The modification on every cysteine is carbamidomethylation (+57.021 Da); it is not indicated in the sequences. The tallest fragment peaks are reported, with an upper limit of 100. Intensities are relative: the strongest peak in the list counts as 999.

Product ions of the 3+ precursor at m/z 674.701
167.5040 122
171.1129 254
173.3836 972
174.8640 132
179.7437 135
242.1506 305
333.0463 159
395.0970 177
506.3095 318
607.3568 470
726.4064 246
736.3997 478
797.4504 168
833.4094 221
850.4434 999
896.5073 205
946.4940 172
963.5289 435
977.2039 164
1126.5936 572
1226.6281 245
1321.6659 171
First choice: GIALEEIAVYLNETALFR (prob. 0.99)
Chemical formula: C93H148N22O28; Monoisotopic mass: 2021.0833 Da; Share of listed intensity explained: 66%; Cleavages seen: 9 of 17
Marked peaks: y4+ = 506.3095 | y5+ = 607.3568 | y6+ = 736.3997 | y7+ = 850.4434 | y8+ = 963.5289 | y9+ = 1126.5936 | b2+ = 171.1129 | b3+ = 242.1506 | b7+ = 726.4064 | b9+ = 896.5073 | y7-NH3+ = 833.4094 | y8-NH3+ = 946.4940

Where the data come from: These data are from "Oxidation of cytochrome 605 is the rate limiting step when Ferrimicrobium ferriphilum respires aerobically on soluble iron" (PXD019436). The sample is from Ferrimicrobium acidiphilum DSM 19497. Experimental condition: strain: DSM 19497; material: cells. The peptides come from proteins digested with trypsin. Setup: Orbitrap Fusion, HCD.